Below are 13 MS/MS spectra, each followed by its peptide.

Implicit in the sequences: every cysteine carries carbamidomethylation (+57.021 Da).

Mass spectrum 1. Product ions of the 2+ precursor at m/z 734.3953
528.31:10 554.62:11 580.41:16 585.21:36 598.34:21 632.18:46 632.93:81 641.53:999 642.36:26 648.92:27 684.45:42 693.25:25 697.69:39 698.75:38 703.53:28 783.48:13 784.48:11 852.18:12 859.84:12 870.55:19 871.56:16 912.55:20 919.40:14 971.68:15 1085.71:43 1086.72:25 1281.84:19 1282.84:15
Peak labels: y4 528.31, y5 +G 585.21, y6 +V 684.45, y10 1085.71, y12²⁺ +PV 641.53, b6 598.34, y10 isotope 1086.72
Ranked matches:
- SVPVNTSVVGFYAK	very high
Calculated mass: 1466.7769 Da
Share of listed intensity explained: 70%

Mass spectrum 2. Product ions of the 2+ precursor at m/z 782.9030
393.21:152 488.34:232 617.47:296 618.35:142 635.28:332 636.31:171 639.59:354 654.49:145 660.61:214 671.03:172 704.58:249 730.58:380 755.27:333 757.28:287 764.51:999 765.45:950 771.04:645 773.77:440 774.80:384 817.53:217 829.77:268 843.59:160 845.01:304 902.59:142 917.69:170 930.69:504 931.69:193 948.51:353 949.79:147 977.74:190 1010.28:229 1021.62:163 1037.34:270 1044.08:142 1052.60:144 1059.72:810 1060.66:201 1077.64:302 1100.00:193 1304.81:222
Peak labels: y5 617.47, y6 +L 730.58, y7 +I 843.59, y8 +S 930.69, y9 +E 1059.72, b4 393.21, b6 +IE 635.28, b9 +SIL 948.51, b10 +E 1077.64, b12 +NI 1304.81, b8-H2O 817.53, b5-H2O or y4 488.34, parent-H2O²⁺ 773.77, b6 isotope 636.31, y8 isotope 931.69
Ranked matches:
- [-17.0265]-QHGSIESILENINK	very high
Calculated mass: 1563.7893 Da
Share of listed intensity explained: 39%

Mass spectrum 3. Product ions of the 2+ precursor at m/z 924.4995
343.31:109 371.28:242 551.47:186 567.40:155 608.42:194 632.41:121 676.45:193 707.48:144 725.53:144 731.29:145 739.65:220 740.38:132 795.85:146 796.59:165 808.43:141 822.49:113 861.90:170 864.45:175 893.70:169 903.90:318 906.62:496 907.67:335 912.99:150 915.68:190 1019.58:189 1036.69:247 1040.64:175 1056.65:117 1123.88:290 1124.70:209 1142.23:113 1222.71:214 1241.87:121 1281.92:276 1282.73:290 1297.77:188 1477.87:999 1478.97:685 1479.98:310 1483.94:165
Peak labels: y4 551.47, y5 +G 608.42, y7 +TV 808.43, y9 +LD 1036.69, y14 1477.87, y14²⁺ 739.65, b4 371.28, b6 +PV 567.40, b8 +SA 725.53, b11 +SLD 1040.64, b14 +TVG 1297.77, b15 +W 1483.94, y8-NH3 906.62, y9-NH3 1019.58, y12-H2O²⁺ 632.41, b13-H2O 1222.71, a4 343.31, y6 or b8-H2O 707.48, parent-H2O²⁺ 915.68, y8-NH3 isotope 907.67, y14 isotope 1478.97
Ranked matches:
- TGVLPVSASLDTVGWFAK	very high
Calculated mass: 1846.9829 Da
Share of listed intensity explained: 61%

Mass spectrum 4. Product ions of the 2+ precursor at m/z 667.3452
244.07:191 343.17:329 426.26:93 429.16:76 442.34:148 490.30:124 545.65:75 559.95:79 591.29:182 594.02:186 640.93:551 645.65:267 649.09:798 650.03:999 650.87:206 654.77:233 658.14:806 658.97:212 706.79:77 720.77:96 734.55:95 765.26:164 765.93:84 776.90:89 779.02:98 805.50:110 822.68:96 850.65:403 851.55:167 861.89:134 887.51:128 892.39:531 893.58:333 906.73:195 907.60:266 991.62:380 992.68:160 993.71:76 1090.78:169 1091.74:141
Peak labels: y4 490.30, y5 +T 591.29, y7 +TL 805.50, y8 +S 892.39, y9 +V 991.62, y10 +V 1090.78, y10²⁺ 545.65, b2 +DQ 244.07, b3 +V 343.17, b4 +V 442.34, parent-H2O²⁺ 658.14, y8 isotope 893.58, y9 isotope 992.68, y10 isotope 1091.74
Ranked matches:
- DQVVSTLTDVEK	very high
Calculated mass: 1332.6773 Da
Share of listed intensity explained: 39%

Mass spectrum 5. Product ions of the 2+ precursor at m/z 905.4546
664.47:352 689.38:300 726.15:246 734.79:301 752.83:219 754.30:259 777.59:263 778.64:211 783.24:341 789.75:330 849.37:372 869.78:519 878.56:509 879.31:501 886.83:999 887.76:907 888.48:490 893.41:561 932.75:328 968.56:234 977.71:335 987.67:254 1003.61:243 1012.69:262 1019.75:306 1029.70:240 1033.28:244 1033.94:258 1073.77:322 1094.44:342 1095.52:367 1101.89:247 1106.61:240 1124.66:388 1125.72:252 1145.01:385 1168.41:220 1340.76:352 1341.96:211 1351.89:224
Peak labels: y5 664.47, y6 +L 777.59, y8 +EA 977.71, y9 +F 1124.66, y11 +SE 1340.76, y9-H2O 1106.61, y12-H2O²⁺ 726.15, y9 isotope 1125.72
Ranked matches:
- NLNQSEFEALLQEFK	high
Calculated mass: 1808.8945 Da
Share of listed intensity explained: 17%

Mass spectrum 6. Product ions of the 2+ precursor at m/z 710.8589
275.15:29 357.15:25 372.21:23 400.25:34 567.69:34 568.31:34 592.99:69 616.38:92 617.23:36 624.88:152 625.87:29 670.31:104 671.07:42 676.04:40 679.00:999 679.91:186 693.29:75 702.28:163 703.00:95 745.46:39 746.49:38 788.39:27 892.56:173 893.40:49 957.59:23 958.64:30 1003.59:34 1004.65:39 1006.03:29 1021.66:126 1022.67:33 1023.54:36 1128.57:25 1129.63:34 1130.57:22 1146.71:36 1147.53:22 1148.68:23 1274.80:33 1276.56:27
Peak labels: y2 +KK 275.15, y5 +NNL 616.38, y6 +E 745.46, y7 +M[+15.9949] 892.56, y8 +E 1021.66, y10²⁺ +NL 624.88, b4 400.25, b10 1146.71, b11 +K 1274.80, y8-H2O 1003.59, y8-NH3 1004.65, b7-NH3 788.39, b10-H2O 1128.57, b10-NH3 1129.63, a4 372.21, y5 isotope 617.23, y7 isotope 893.40, y8 isotope 1022.67, b10-NH3 isotope 1130.57, b10 isotope 1147.53
Ranked matches:
- ATNLEM[+15.9949]ENNLKK	very high
Calculated mass: 1419.7028 Da
Share of listed intensity explained: 34%

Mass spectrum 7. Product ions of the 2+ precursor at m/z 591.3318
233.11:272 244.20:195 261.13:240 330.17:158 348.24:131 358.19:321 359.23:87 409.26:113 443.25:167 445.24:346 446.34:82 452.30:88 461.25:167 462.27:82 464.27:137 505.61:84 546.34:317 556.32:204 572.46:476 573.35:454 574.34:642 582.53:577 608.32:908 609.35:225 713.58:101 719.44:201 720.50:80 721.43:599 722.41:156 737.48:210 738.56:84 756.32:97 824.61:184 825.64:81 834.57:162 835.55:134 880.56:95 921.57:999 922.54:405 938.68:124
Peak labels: y2 +PK 244.20, y3 +N 358.19, y4 +S 445.24, y5 +Y 608.32, y6 +L 721.43, y7 +L 834.57, y8 +S 921.57, b2 +LF 261.13, b3 +S 348.24, b4 +L 461.25, b5 +L 574.34, b6 +Y 737.48, b7 +S 824.61, b3-H2O 330.17, b4-H2O 443.25, b5-H2O 556.32, b6-H2O 719.44, a2 233.11, parent-H2O²⁺ 582.53, y3 isotope 359.23, y4 isotope 446.34, y5 isotope 609.35, b6-H2O isotope 720.50, y6 isotope 722.41, b6 isotope 738.56, b7 isotope 825.64, y8 isotope 922.54
Ranked matches:
- LFSLLYSNPK	very high
Calculated mass: 1180.6492 Da
Share of listed intensity explained: 77%

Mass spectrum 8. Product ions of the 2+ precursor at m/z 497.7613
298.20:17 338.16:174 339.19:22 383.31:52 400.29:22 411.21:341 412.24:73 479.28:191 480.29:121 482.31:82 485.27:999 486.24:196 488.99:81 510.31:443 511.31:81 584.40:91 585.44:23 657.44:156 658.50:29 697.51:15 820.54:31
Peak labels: y2 +YR 338.16, y3 +F 485.27, y4 +V 584.40, y5 +L 697.51, b2 +[-17.0265]-QW 298.20, b3 +L 411.21, b4 +V 510.31, b5 +F 657.44, b6 +Y 820.54, a3 383.31, a4 482.31, parent-H2O²⁺ 488.99, b3 isotope 412.24, y3 isotope 486.24, b4 isotope 511.31, y4 isotope 585.44, b5 isotope 658.50
Ranked matches:
- [-17.0265]-QWLVFYR	very high
Calculated mass: 993.5072 Da
Share of listed intensity explained: 89%

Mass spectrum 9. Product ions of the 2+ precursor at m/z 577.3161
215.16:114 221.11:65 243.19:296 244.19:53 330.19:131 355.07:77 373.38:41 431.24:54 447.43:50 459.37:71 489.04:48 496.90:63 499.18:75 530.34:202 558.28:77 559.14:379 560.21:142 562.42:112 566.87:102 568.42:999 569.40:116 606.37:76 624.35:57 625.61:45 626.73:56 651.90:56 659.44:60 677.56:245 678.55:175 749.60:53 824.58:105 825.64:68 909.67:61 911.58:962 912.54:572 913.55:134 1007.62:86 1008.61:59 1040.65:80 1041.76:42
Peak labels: y5 530.34, y6 +F 677.56, y7 +F 824.58, y8 +S 911.58, y9 +E 1040.65, b2 +IE 243.19, b3 +S 330.19, b5 +FF 624.35, b9 1007.62, y6-H2O 659.44, y8-H2O²⁺ 447.43, b4-H2O 459.37, b5-H2O 606.37, a2 215.16, parent-H2O²⁺ 568.42, y7 isotope 825.64, y8 isotope 912.54, b9 isotope 1008.61, y9 isotope 1041.76
Ranked matches:
- IESFFGQVVK	very high
Calculated mass: 1152.6179 Da
Share of listed intensity explained: 68%

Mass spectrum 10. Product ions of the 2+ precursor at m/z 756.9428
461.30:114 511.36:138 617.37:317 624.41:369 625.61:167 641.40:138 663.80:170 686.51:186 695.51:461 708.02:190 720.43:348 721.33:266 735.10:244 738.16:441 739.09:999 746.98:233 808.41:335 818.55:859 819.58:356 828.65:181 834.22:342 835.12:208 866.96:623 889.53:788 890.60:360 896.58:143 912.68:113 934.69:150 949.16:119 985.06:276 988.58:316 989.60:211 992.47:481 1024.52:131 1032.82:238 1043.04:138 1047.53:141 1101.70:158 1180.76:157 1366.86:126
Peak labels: y4 461.30, y6 +GV 617.37, y9 +GGS 818.55, y10 +A 889.53, y11 +V 988.58, y12 +L 1101.70, b6 624.41, b7 +A 695.51, b10 +GGS 896.58, b13 +GVQ 1180.76, b15 +SV 1366.86, y7-H2O 686.51, b6 isotope 625.61, y9 isotope 819.58, y10 isotope 890.60, y11 isotope 989.60
Ranked matches:
- LAVQLVAGGSGVQSVK	very high
Calculated mass: 1511.8671 Da
Share of listed intensity explained: 43%

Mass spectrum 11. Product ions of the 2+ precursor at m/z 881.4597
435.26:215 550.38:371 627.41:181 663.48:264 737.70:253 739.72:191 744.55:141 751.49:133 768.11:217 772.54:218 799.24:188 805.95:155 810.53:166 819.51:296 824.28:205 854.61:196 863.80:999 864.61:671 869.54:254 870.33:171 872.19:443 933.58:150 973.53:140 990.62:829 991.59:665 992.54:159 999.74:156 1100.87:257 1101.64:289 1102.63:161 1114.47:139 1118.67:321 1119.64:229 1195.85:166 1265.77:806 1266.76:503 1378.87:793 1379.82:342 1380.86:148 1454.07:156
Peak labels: y5 435.26, y6 +D 550.38, y7 +I 663.48, y9 +GV 819.51, y10 +N 933.58, y11 +G 990.62, y12 +Q 1118.67, y13 +F 1265.77, y14 +L 1378.87, y15²⁺ +V 739.72, y16²⁺ +G 768.11, b7 772.54, y11-NH3 973.53, y12-NH3 1101.64, b6-NH3 627.41, b12-NH3 1195.85, a7 or y8-H2O 744.55, parent-H2O²⁺ 872.19, y11 isotope 991.59, y12-NH3 isotope 1102.63, y12 isotope 1119.64, y13 isotope 1266.76, y14 isotope 1379.82
Ranked matches:
- LNGVLFQGNGVIDGSGSK	very high
Calculated mass: 1760.9057 Da
Share of listed intensity explained: 64%

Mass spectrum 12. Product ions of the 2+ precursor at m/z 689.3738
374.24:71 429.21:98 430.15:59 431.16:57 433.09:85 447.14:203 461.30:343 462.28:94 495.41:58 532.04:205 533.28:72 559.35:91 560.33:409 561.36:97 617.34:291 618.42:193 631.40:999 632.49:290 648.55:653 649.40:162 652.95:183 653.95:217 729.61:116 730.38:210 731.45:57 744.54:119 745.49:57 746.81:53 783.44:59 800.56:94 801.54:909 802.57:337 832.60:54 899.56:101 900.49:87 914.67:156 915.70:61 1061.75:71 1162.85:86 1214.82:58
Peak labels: y3 +NIK 374.24, y4 +S 461.30, y5 +V 560.33, y6 +A 631.40, y7 +I 744.54, y8 +G 801.54, y9 +I 914.67, y10 +M[+15.9949] 1061.75, y11 +T 1162.85, y8-H2O 783.44, b4-NH3 447.14, b5-H2O 559.35, b6-NH3 617.34, b7-NH3 730.38, b9-H2O 899.56, y4 isotope 462.28, y5 isotope 561.36, y6 isotope 632.49, b7-NH3 isotope 731.45, y7 isotope 745.49, y8 isotope 802.57, y9 isotope 915.70
Ranked matches:
- QSTM[+15.9949]IGIAVSNIK	very high
Calculated mass: 1376.7334 Da
Share of listed intensity explained: 67%

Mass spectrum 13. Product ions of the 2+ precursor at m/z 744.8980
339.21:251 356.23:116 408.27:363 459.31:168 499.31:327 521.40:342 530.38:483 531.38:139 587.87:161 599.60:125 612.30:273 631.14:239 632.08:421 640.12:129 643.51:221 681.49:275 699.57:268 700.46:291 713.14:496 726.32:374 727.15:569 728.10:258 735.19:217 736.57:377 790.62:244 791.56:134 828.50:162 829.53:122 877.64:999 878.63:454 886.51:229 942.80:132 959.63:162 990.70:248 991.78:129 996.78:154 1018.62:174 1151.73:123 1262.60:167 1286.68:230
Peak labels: y4 459.31, y5 +A 530.38, y6 +I 643.51, y7 +F 790.62, y8 +S 877.64, y9 +I 990.70, y11²⁺ +QC 640.12, b3 +[-17.0265]-QVQ 339.21, b4 +C 499.31, b5 +I 612.30, b8 +SFI 959.63, b6-H2O 681.49, b7-H2O 828.50, y5 isotope 531.38, y7 isotope 791.56, y8 isotope 878.63, y9 isotope 991.78
Ranked matches:
- [-17.0265]-QVQCISFIASKPK	very high
Calculated mass: 1487.7806 Da
Share of listed intensity explained: 45%

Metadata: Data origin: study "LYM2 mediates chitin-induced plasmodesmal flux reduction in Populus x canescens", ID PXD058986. The sample was prepared from Populus tremula x Populus alba. The study asks whether poplar LYM2 paralogs and PcLYM2-2 splice variants are made as proteins and bind chitin. Leaf protein extracts of soil-grown grey poplar were enriched on chitin magnetic beads, and the pull-downs were separated by SDS-PAGE, digested in-gel and analysed by LC-MS/MS; there is no control group. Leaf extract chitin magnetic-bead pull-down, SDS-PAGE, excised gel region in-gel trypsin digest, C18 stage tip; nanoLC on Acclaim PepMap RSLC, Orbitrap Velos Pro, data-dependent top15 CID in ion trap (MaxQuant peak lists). The enzyme used for digestion was trypsin. The spectra were recorded on LTQ Orbitrap Velos. MS2 resolution: low (0.5 m/z tolerance).